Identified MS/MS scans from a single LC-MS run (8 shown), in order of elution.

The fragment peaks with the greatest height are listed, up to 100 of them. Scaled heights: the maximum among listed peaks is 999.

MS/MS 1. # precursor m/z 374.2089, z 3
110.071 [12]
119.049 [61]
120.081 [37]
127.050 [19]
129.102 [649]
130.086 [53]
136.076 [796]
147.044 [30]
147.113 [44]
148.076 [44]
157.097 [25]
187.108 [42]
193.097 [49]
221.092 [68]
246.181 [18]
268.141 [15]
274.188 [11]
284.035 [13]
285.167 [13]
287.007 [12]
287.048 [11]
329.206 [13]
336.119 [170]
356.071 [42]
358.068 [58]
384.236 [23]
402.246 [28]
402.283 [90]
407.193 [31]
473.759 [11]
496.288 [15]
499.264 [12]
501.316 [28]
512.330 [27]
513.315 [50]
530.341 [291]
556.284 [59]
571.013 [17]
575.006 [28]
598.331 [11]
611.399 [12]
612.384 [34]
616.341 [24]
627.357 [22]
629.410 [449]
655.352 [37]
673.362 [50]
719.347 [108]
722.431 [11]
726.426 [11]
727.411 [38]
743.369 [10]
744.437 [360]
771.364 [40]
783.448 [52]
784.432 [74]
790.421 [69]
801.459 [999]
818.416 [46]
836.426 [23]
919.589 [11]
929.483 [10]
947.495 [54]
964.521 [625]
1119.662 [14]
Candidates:
1) GVYGDVQRVK | very high, 99%
Theoretical neutral mass: 1119.6037 Da
Error: +1.1 ppm
Cleavages seen: 8 of 9
Stretches of unproven order: G1-V2
Peak labels:
* 147.113 = y1
* 246.181 = y2
* 402.283 = y3
* 530.341 = y4
* 629.410 = y5
* 744.437 = y6
* 801.459 = y7
* 964.521 = y8
* 157.097 = b2
* 130.086 = y1-NH3
* 512.330 = y4-H2O
* 513.315 = y4-NH3
* 612.384 = y5-NH3
* 726.426 = y6-H2O
* 727.411 = y6-NH3
* 783.448 = y7-H2O
* 784.432 = y7-NH3
* 947.495 = y8-NH3
* 473.759 = y8-H2O++
* 129.102 = a2
* 193.097 = int YG-CO
* 221.092 = int YG
* 285.167 = int QR
* 336.119 = int YGD
* 384.236 = int VQR
* 499.264 = int DVQR
* 136.076 = immonium Y

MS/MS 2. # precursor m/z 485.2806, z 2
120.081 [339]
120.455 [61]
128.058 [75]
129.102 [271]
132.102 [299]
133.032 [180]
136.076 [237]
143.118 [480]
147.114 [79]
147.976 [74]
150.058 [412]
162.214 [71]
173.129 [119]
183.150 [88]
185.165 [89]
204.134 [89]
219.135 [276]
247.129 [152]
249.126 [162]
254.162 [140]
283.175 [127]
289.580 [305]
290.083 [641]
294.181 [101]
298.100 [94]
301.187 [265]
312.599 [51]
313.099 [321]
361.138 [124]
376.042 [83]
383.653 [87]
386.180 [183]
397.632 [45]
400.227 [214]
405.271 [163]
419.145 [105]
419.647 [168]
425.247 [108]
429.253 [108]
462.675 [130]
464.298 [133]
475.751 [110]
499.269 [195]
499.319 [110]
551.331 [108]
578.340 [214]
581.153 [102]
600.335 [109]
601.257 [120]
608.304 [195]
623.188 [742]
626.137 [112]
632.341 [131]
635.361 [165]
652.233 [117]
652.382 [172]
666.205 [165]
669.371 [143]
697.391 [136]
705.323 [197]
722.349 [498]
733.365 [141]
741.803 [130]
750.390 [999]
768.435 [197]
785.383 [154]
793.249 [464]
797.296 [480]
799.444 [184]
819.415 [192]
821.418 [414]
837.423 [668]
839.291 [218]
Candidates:
1) AVFTHLPGK | high, 90%
Theoretical neutral mass: 968.5444 Da
Error: +2.4 ppm
Cleavages seen: 6 of 8
Stretches of unproven order: A1-V2, H5-L6
Peak labels:
* 147.114 = y1
* 204.134 = y2
* 301.187 = y3
* 551.331 = y5
* 652.382 = y6
* 799.444 = y7
* 400.227 = y7++
* 669.371 = b6
* 129.102 = y1-H2O
* 283.175 = y3-H2O
* 143.118 = a2
* 120.081 = immonium F

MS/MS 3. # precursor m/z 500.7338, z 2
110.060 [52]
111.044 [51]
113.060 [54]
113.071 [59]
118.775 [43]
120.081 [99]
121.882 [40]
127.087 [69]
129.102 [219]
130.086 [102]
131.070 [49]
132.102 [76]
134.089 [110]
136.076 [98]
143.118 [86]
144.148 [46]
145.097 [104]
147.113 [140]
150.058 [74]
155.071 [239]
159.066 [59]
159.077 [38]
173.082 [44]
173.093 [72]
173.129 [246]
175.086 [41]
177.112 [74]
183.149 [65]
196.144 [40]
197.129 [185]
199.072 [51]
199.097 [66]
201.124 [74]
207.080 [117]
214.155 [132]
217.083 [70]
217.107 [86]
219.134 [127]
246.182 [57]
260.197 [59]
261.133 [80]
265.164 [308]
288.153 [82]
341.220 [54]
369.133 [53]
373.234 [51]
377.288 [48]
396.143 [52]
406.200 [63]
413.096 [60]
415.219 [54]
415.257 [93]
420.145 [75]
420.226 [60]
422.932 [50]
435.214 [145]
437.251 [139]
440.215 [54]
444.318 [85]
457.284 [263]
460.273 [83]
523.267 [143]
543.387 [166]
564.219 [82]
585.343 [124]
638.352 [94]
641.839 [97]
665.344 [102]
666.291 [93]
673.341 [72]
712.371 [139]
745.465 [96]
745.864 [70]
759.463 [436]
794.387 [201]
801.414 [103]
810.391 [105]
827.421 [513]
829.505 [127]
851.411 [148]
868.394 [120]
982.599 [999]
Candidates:
1) KPPNPMEGM | high, 90%
Theoretical neutral mass: 999.4518 Da
Error: +1.3 ppm
Cleavages seen: 4 of 8
Stretches of unproven order: K1-N4, P5-M6
Peak labels:
* 150.058 = y1
* 207.080 = y2
* 564.219 = y5
* 437.251 = b4
* 665.344 = b6
* 794.387 = b7
* 851.411 = b8
* 420.226 = b4-NH3

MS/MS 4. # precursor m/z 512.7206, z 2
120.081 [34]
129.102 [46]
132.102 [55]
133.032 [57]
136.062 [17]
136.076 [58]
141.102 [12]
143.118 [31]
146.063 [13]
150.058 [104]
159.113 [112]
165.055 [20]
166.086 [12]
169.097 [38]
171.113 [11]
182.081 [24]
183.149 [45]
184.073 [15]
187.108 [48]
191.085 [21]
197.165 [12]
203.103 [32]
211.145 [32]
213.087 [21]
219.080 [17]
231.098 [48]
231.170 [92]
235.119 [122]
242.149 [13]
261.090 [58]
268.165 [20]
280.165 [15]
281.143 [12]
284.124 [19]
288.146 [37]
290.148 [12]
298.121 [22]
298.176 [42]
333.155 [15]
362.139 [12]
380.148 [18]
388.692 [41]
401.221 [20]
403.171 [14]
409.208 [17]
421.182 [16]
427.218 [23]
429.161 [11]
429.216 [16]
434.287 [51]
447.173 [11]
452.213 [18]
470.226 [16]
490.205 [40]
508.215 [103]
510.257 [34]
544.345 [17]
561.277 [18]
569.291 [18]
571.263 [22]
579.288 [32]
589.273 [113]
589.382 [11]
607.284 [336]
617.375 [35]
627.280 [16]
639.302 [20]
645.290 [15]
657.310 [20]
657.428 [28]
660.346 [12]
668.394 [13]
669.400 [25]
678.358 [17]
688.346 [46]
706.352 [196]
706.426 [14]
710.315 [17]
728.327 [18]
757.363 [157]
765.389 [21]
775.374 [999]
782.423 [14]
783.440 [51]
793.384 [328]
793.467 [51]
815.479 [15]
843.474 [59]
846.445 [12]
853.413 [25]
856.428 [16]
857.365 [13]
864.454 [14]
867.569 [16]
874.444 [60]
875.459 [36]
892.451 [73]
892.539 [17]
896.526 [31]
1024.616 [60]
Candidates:
1) MSPLSETEM | high, 90%
Theoretical neutral mass: 1023.4253 Da
Error: +1.3 ppm
Cleavages seen: 4 of 8
Stretches of unproven order: M1-S2, P3-L4, S5-E6, T7-E8
Peak labels:
* 150.058 = y1
* 380.148 = y3
* 219.080 = b2
* 429.216 = b4
* 645.290 = b6
* 261.090 = y2-H2O
* 362.139 = y3-H2O
* 298.121 = b3-H2O
* 627.280 = b6-H2O
* 728.327 = b7-H2O
* 857.365 = b8-H2O
* 191.085 = a2
* 401.221 = a4

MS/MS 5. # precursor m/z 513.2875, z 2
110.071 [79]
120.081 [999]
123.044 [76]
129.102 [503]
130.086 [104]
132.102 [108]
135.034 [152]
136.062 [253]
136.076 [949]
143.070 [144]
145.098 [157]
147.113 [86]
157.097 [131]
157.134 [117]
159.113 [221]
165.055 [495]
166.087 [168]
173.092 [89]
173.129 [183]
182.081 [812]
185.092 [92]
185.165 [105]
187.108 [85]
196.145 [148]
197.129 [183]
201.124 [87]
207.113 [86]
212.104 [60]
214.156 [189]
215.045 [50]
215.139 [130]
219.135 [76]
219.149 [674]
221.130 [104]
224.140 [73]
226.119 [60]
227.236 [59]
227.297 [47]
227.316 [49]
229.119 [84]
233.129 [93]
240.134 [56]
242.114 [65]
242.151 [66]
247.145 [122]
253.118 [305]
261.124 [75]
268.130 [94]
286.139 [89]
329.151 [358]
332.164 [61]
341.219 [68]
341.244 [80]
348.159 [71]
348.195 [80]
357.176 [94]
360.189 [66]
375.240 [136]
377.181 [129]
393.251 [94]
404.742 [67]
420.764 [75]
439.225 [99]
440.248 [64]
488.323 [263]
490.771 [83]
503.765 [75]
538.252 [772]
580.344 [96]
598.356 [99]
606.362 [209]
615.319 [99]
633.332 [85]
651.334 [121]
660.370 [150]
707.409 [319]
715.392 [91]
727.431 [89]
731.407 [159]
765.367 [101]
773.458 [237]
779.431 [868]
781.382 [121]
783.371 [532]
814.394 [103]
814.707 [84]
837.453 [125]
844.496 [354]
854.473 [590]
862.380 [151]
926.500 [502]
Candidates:
1) VFKIPSTAY | very high, 99%
Theoretical neutral mass: 1024.5593 Da
Error: +1.1 ppm
Cleavages seen: 6 of 8
Stretches of unproven order: P5-T7
Peak labels:
* 182.081 = y1
* 253.118 = y2
* 538.252 = y5
* 651.334 = y6
* 779.431 = y7
* 926.500 = y8
* 247.145 = b2
* 375.240 = b3
* 488.323 = b4
* 773.458 = b7
* 844.496 = b8
* 219.149 = a2
* 145.098 = int TA-CO
* 157.097 = int PS-CO
* 173.092 = int TA
* 185.092 = int PS
* 268.130 = int PST-H2O
* 286.139 = int PST
* 357.176 = int PSTA
* 120.081 = immonium F
* 136.076 = immonium Y

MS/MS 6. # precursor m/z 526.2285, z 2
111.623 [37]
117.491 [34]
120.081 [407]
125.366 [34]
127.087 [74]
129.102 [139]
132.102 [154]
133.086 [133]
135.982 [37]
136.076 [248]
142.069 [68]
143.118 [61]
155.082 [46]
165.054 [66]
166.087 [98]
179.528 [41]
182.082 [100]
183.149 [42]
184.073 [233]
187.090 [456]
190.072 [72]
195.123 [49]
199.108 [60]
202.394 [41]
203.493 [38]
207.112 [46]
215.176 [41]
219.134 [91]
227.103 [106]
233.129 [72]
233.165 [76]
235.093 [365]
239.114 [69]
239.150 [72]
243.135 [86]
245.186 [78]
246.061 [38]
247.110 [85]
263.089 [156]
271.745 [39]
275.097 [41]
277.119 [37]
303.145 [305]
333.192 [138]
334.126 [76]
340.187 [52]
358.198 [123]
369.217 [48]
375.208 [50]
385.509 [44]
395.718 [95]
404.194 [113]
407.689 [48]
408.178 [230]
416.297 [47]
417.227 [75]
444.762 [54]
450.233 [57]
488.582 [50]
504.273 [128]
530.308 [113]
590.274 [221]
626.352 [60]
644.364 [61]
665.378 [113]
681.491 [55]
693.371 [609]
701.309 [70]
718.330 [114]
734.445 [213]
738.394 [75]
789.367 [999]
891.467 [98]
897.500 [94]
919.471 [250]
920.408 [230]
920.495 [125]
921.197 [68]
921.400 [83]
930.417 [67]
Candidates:
1) MMAQWTHF | very high, 99%
Theoretical neutral mass: 1050.4415 Da
Error: +0.9 ppm
Cleavages seen: 7 of 7
Stretches of unproven order: none
Peak labels:
* 166.087 = y1
* 303.145 = y2
* 404.194 = y3
* 590.274 = y4
* 718.330 = y5
* 789.367 = y6
* 920.408 = y7
* 263.089 = b2
* 334.126 = b3
* 701.309 = y5-NH3
* 235.093 = a2
* 120.081 = immonium F

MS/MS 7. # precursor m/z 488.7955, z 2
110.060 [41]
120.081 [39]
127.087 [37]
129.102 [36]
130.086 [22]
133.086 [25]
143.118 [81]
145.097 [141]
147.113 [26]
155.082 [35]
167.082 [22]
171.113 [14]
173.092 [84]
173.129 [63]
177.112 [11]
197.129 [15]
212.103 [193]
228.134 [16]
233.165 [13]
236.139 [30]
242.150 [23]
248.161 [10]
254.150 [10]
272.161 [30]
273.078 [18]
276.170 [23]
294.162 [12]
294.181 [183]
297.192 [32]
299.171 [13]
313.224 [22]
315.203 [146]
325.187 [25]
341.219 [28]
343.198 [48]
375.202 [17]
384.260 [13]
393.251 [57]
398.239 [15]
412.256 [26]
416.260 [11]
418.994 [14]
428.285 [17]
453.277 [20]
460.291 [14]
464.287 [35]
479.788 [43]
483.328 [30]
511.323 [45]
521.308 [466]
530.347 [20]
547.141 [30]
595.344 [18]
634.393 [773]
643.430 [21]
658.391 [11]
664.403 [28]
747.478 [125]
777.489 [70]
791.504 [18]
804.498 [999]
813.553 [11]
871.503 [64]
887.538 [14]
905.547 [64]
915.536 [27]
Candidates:
1) ATGILGAVFK | very high, 99%
Theoretical neutral mass: 975.5753 Da
Error: +1.2 ppm
Cleavages seen: 9 of 9
Stretches of unproven order: none
Peak labels:
* 147.113 = y1
* 294.181 = y2
* 393.251 = y3
* 464.287 = y4
* 521.308 = y5
* 634.393 = y6
* 747.478 = y7
* 804.498 = y8
* 905.547 = y9
* 453.277 = y9++
* 173.092 = b2
* 343.198 = b4
* 129.102 = y1-H2O
* 130.086 = y1-NH3
* 276.170 = y2-H2O
* 887.538 = y9-H2O
* 155.082 = b2-H2O
* 212.103 = b3-H2O
* 325.187 = b4-H2O
* 145.097 = a2
* 315.203 = a4
* 479.788 = p-H2O++
* 143.118 = int GI-CO
* 171.113 = int GI
* 228.134 = int GAV
* 242.150 = int LGA
* 254.150 = int TGI-H2O
* 272.161 = int TGI
* 341.219 = int GILG
* 375.202 = int GAVF
* 120.081 = immonium F

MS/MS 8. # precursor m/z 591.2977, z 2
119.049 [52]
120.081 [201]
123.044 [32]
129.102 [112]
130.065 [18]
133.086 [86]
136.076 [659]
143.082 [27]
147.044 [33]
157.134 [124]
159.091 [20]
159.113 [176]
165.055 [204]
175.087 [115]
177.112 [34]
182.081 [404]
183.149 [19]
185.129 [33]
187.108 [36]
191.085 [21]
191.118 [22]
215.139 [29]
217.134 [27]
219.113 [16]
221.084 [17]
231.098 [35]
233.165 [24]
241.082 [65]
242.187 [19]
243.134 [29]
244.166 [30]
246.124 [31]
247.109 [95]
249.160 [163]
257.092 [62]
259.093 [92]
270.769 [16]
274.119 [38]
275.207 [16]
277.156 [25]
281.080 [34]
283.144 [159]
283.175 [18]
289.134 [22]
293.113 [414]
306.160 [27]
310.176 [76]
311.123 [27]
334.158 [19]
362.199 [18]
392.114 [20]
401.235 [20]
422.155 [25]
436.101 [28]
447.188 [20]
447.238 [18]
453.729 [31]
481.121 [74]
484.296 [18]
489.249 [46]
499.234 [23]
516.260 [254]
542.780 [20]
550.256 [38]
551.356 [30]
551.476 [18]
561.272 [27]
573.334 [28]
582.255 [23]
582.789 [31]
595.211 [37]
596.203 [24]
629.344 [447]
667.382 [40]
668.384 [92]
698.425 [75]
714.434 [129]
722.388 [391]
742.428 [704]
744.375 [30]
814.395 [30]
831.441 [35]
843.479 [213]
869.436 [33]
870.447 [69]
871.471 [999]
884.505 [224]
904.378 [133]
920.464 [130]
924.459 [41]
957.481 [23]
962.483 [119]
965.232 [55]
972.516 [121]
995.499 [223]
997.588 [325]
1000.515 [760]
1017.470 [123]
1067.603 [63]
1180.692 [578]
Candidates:
1) RMIDLLEEY | very high, 99%
Theoretical neutral mass: 1180.5798 Da
Error: +0.9 ppm
Cleavages seen: 6 of 8
Stretches of unproven order: R1-I3
Peak labels:
* 182.081 = y1
* 311.123 = y2
* 401.235 = b3
* 516.260 = b4
* 629.344 = b5
* 742.428 = b6
* 871.471 = b7
* 1000.515 = b8
* 293.113 = y2-H2O
* 422.155 = y3-H2O
* 499.234 = b4-NH3
* 714.434 = a6
* 843.479 = a7
* 972.516 = a8
* 582.789 = p-NH3++
* 215.139 = int LE-CO
* 231.098 = int EE-CO
* 241.082 = int EE-H2O
* 243.134 = int LE
* 259.093 = int EE
* 136.076 = immonium Y

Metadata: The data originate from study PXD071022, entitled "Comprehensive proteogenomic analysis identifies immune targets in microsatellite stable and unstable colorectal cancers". The sample derives from Homo sapiens. Sample details: material: primary tumor tissue (colon); clinical group: colorectal adenocarcinoma; extract: HLA class I peptides (W6/32 immunoprecipitation). Prep note: protease digestion skipped. The instrument was Orbitrap Ascend.